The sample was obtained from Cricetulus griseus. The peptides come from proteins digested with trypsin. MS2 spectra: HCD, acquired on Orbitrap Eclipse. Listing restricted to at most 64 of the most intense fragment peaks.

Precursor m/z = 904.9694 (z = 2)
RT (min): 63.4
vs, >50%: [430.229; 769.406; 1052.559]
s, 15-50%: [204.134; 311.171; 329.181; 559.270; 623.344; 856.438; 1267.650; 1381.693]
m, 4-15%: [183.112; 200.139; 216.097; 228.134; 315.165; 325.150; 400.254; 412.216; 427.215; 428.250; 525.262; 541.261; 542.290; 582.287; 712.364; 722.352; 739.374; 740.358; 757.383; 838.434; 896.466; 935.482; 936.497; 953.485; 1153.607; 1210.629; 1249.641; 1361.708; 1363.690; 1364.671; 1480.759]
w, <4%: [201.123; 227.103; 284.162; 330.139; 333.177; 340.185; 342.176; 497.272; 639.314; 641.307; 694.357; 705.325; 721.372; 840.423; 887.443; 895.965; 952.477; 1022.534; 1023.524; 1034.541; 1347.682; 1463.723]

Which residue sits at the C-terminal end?
Lysine, written K.

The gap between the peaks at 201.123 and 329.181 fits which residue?
Taking the difference yields 128.058, in agreement with glutamine (Q), residue mass 128.059.

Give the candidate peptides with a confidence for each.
{"LSQVNGGTPVSPIEPEGK": "near certain, 99%"}

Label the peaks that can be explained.
b2-18 (183.112); int. QV-28 (200.139); b2 (201.123); y2 (204.134); int. SQ (216.097); int. EP (227.103); int. QV (228.134); int. PVS (284.162); b3-18 (311.171); y3-18 (315.165); b3 (329.181); int. NGGT (330.139); y3 (333.177); int. PIE (340.185); int. QVN (342.176); a4 (400.254); y4-18 (412.216); int. SPIE (427.215); b4 (428.250); y4 (430.229); b5-17 (525.262); y5-18 (541.261); b5 (542.290); y5 (559.270); b6-17 (582.287); b7-17 (639.314); b8-18 (739.374); b8-17 (740.358); b8 (757.383); y7 (769.406); y8-18 (838.434); y8 (856.438); prec-18^2 (895.965); prec-17^2 (896.466); y10-18 (1034.541); y10 (1052.559); y11 (1153.607); y12 (1210.629); y13-18 (1249.641); y13 (1267.650); b14-18 (1361.708); y14-18 (1363.690); y14-17 (1364.671); y14 (1381.693); y15-17 (1463.723); y15 (1480.759)